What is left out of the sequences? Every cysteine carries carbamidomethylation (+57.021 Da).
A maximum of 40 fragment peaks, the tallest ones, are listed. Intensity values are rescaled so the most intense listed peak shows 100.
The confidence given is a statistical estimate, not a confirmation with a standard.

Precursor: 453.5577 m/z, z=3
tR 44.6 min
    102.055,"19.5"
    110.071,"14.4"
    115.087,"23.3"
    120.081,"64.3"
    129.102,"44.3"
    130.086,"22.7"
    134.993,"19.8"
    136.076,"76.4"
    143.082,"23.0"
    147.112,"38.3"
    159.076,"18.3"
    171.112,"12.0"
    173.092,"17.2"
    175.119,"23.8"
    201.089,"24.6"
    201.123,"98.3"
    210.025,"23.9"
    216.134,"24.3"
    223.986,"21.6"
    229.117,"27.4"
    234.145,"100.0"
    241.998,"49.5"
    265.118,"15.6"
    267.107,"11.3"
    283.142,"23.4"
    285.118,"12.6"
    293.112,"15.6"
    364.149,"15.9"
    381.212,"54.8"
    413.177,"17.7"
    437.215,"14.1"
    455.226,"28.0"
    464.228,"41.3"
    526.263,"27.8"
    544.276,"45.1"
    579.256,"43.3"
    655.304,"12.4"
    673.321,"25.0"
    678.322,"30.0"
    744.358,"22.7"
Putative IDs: {"LGSGTGAAAEYFSK": "99%"}
Monoisotopic mass: 1357.6514 Da; Precursor mass error: -0.1 ppm; Bond coverage: 7 of 13; Protein match: Serine--glyoxylate aminotransferase (SAMN04488557_3114, A0A1I7NRR5); Residues: 375-388; Observed mass: 1357.651 Da
Matched peaks: y1+ 147.112, y2+ 234.145, y3+ 381.212, y5+ 673.321, y6+ 744.358, b2+ 171.112, b7+ 544.276, y1-H2O+ 129.102, y1-NH3+ 130.086, y2-H2O+ 216.134, y5-H2O+ 655.304, b6-H2O+ 455.226, b7-H2O+ 526.263, int(AA-CO) 115.087, int(AA) 143.082, int(GT) 159.076, int(AE-CO) 173.092, int(AE) 201.089, int(EY-CO) 265.118, int(EY) 293.112, int(AEY) 364.149, imm. E 102.055, imm. F 120.081, imm. Y 136.076

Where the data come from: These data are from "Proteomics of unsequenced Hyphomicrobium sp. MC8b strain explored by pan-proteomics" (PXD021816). Species: Hyphomicrobium sp. MC8b. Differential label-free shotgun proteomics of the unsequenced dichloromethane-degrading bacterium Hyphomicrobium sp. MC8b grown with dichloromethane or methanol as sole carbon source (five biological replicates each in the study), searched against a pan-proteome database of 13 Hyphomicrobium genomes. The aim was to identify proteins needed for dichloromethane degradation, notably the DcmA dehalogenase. Proteolysis was carried out with trypsin. MS instrument: Q Exactive HF.